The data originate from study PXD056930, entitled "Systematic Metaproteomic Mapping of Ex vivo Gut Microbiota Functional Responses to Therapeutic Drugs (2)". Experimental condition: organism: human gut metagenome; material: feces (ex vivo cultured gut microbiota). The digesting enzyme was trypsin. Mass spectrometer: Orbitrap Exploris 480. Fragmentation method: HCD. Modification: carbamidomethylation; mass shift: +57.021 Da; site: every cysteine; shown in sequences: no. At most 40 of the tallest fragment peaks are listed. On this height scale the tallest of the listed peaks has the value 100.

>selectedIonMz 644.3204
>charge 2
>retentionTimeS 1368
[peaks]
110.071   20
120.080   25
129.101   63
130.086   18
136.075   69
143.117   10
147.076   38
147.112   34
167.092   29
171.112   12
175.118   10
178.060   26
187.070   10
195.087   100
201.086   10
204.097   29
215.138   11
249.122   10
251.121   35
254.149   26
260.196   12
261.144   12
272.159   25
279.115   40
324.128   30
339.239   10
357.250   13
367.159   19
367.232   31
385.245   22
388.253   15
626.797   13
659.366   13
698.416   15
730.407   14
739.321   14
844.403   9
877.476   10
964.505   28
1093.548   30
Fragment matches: 110.071 imm(H), 120.080 imm(F), 129.101 y1-H2O, 130.086 y1-NH3, 147.112 y1, 167.092 a2, 195.087 b2, 260.196 y2, 324.128 b3, 388.253 y4, 659.366 y7, 730.407 y8, 877.476 y9, 964.505 y10, 1093.548 y11
Match: GHESFAAAEGAIK
Reliability: 99%
Modified residues: none | Calculated monoisotopic mass: 1286.6255 Da | Error: +0.6 ppm | Backbone bonds with an ion: 8 of 12 | Order not fixed by the main ion series: G1-H2, A7-E9, G10-A11